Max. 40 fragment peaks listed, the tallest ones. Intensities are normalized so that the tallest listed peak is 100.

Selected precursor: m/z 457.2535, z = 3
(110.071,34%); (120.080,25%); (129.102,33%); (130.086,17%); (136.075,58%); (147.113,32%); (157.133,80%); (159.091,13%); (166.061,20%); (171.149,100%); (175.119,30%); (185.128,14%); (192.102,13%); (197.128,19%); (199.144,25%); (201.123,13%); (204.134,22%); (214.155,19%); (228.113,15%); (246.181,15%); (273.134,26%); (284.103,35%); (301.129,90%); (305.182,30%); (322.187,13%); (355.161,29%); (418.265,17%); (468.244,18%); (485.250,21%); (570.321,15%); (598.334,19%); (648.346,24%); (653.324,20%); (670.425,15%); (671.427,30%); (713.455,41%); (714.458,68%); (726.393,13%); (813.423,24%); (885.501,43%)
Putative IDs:
- SLFHPEQLITGK - uncertain
- ALYHPEQIITGK - outside chance
More than one peptide fits the precursor and some of the fragments.
Assignments (first sequence): 110.071 is H immonium, 120.080 is F immonium, 129.102 is y1-H2O, 130.086 is y1-NH3, 147.113 is y1, 201.123 is b2, 204.134 is y2, 305.182 is y3, 355.161 is int. PEQ, 418.265 is y4, 468.244 is int. PEQL, 485.250 is b4, 885.501 is y8

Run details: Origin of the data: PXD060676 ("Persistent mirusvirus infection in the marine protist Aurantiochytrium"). The sample: organism: Aurantiochytrium limacinum; strain: ATCC MYA-1381. Digested with trypsin. Run on Orbitrap Fusion Lumos, fragmented with HCD.